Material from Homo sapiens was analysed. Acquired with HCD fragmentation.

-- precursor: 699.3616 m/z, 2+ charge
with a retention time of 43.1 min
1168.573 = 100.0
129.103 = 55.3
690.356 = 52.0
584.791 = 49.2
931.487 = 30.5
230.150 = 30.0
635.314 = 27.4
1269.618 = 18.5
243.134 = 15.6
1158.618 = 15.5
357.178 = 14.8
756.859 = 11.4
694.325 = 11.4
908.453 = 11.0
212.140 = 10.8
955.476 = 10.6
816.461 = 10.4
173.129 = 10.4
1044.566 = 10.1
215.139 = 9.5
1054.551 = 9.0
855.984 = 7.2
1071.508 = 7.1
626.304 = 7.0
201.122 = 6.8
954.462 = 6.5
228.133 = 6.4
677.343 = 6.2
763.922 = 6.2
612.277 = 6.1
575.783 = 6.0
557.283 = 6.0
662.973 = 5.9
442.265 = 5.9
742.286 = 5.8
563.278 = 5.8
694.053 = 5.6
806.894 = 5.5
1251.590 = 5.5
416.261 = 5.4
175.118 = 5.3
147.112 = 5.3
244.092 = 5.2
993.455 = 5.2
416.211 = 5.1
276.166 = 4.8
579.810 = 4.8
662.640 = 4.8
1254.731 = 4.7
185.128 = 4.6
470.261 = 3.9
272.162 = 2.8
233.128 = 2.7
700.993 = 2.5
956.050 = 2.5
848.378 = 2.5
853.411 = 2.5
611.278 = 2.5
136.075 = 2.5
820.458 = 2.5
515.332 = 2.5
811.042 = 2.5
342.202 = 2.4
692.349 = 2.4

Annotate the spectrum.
{"y10": 1168.573, "y1-H2O": 129.103, "precursor-H2O^2": 690.356, "y10^2": 584.791, "b2": 230.150, "y11^2": 635.314, "y11": 1269.618, "y6": 694.325, "y8": 908.453, "b2-H2O": 212.140, "internal-TI": 215.139, "y9": 1071.508, "b11^2": 626.304, "y10-H2O^2": 575.783, "y5": 563.278, "b11": 1251.590, "y1": 147.112, "y4": 416.211, "immonium Y": 136.075}

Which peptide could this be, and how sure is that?
#1 KTPYTIMFGPDK (0.99)

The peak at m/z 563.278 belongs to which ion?
Peak m/z 563.278 -> y5: the last 5 residues (FGPDK), charge 1+.

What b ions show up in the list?
b2 and b11.

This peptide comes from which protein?
Calnexin (CANX, P27824), residues 182 to 193.